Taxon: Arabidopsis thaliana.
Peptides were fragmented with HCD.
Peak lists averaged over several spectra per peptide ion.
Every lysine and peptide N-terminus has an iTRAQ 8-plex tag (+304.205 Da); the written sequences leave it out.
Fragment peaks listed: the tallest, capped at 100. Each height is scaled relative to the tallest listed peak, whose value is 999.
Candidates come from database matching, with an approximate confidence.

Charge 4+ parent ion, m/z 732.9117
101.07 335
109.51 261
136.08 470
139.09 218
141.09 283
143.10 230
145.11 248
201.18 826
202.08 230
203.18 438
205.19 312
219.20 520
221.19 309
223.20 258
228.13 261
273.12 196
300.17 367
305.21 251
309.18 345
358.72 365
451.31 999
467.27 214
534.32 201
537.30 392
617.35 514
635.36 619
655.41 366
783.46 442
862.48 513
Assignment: QTTVQATGVASNLVETIQGAGFK
Confidence in the match: probable, 90%
Close rivals: n/a
PTMs: only the fixed ones
Elemental formula: C114[13C]14H214N34[15N]2O41
Theoretical neutral mass: 2927.6178 Da
Bonds covered: 6 of 22
Order not shown by the fragments: Q1-T2, V4-Q5, A6-Q18, G19-A20, G21-F22
Fragment assignments: [(451.31, "y1"), (655.41, "y3"), (783.46, "y5"), (534.32, "b2"), (635.36, "b3"), (862.48, "b5"), (617.35, "b3-H2O"), (228.13, "GVA internal"), (273.12, "ASN internal"), (101.07, "Q immonium"), (305.21, "tag ion")]